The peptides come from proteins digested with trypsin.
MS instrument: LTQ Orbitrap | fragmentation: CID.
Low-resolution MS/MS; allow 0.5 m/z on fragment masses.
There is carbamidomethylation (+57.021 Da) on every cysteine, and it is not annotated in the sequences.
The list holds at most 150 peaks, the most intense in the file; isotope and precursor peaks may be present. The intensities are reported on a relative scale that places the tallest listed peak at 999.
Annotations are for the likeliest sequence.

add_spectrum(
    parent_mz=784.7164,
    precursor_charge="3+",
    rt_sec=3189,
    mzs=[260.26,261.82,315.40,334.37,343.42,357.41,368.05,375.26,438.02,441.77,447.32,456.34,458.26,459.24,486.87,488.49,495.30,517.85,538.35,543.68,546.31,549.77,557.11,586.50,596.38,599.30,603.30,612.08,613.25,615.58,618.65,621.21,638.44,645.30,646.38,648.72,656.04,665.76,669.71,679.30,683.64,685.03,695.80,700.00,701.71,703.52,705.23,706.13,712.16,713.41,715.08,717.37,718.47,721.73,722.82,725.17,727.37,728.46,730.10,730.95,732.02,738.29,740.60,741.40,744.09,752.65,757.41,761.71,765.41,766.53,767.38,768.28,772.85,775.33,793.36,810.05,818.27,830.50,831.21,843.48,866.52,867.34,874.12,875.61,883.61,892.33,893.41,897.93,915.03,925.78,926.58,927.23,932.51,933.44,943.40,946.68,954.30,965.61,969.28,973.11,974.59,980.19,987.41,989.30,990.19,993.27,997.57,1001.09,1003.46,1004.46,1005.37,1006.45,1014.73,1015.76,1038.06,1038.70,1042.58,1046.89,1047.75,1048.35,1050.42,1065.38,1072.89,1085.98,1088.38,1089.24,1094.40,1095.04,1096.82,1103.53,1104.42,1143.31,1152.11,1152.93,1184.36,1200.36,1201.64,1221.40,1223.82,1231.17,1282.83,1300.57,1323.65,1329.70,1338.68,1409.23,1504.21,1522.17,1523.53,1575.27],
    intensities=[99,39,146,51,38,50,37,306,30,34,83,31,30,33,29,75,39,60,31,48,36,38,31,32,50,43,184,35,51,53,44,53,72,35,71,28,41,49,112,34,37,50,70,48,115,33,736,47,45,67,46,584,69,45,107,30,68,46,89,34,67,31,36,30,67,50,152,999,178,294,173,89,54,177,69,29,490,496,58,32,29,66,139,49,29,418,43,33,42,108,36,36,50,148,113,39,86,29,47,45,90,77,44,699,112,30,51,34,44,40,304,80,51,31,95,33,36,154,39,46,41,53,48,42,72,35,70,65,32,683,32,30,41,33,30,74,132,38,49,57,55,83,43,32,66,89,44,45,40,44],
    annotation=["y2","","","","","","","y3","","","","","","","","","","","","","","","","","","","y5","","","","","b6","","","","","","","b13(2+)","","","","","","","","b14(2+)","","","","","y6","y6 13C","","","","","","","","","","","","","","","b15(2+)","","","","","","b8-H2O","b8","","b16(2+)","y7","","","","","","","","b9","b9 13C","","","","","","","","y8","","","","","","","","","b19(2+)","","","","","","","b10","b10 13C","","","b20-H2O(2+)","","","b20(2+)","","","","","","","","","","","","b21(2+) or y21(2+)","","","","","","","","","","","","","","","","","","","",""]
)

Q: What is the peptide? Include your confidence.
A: {"M[Oxidation]ASADETAVIM[Oxidation]ADALLNDLDLK": "99%"}

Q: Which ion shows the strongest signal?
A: Peak m/z 761.71 -> b15(2+): the first 15 residues (MASADETAVIMADAL), charge 2+.